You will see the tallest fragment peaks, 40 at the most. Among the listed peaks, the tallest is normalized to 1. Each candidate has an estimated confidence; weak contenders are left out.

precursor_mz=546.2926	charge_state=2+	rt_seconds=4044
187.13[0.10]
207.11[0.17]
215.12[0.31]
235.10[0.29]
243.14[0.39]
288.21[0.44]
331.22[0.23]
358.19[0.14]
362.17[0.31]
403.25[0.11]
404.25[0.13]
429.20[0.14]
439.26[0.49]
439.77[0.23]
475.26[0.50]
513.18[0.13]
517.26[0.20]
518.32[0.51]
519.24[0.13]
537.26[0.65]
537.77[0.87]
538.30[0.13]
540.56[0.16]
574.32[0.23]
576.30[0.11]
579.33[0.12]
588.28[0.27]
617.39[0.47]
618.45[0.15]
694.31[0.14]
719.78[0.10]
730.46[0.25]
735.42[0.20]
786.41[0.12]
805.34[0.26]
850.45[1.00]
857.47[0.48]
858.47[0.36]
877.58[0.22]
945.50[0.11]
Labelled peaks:
m/z 404.25: y3 +TQR
m/z 518.32: y4 +N
m/z 617.39: y5 +V
m/z 730.46: y6 +L
m/z 877.58: y7 +F
m/z 439.26: y7²⁺
m/z 215.12: b2 +DV
m/z 362.17: b3 +F
m/z 475.26: b4 +L
m/z 574.32: b5 +V
m/z 187.13: a2
m/z 537.77: precursor-H2O²⁺
m/z 519.24: y4 isotope
m/z 618.45: y5 isotope
Peptide: DVFLVNTQR, confident
Modifications: none
Formula: C48H78N14O15
Explained intensity: 41%
Protein match: Plastid lipid-associated protein/fibrillin conserved domain-containing protein (AB1Y20_004121, A0AB34J918)
Residues: 183-191
Taxon: Prymnesium parvum

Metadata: In terms of species, the sample is from Prymnesium parvum. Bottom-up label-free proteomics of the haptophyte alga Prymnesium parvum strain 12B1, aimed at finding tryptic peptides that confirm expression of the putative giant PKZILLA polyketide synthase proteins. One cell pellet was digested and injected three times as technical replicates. The sample: strain: 12B1; material: lyophilized cell pellet; extract: tryptic peptides (urea/SDS lysate). Proteins were subjected to digestion with trypsin. Precursors were fragmented using CID; instrument: Orbitrap Fusion. Fragment tolerance: 0.5 m/z.